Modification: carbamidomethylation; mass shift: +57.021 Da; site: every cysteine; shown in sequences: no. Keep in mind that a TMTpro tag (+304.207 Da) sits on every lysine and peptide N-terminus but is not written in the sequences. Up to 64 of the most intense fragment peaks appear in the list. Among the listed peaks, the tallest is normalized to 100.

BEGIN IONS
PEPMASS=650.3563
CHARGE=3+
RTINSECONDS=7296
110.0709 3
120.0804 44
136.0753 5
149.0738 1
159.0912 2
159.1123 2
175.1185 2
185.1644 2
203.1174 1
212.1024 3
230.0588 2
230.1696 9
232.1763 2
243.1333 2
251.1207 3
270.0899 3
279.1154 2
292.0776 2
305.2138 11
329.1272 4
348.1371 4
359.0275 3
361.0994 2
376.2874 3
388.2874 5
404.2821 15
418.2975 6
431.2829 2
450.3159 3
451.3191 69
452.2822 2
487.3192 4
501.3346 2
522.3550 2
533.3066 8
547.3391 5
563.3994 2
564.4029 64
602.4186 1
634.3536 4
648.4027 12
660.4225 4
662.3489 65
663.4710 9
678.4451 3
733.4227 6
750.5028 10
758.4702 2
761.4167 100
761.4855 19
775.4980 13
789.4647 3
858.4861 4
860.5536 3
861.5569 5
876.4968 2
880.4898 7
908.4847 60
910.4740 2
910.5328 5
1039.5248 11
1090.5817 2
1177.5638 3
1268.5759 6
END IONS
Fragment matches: {"761.4167": "b4", "451.3191": "y1", "662.3489": "b3", "564.4029": "y2", "908.4847": "b5", "120.0804": "imm(F)", "1039.5248": "b6", "305.2138": "intact tag", "750.5028": "y4", "663.4710": "y3", "533.3066": "b2", "880.4898": "a5", "733.4227": "a4", "1268.5759": "b8-H2O", "910.5328": "y5", "634.3536": "a3", "251.1207": "int(FM-CO)", "292.0776": "int(MC)", "279.1154": "int(FM)"}
Matches:
1. PMEVFMCSVLK	0.99
Modifications: only the fixed ones
Elemental formula: C75[13C]14H147N15[15N]4O22S3
Explained intensity: 73%
Order not fixed by the main ion series: P1-M2

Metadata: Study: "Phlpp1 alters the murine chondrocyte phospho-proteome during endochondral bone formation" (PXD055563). Sample organism: Mus musculus. The sample: material: chondrocytes; extract: total protein (unenriched); fraction: 11. The enzyme used for digestion was trypsin. For these measurements the instrument was Orbitrap Fusion Lumos.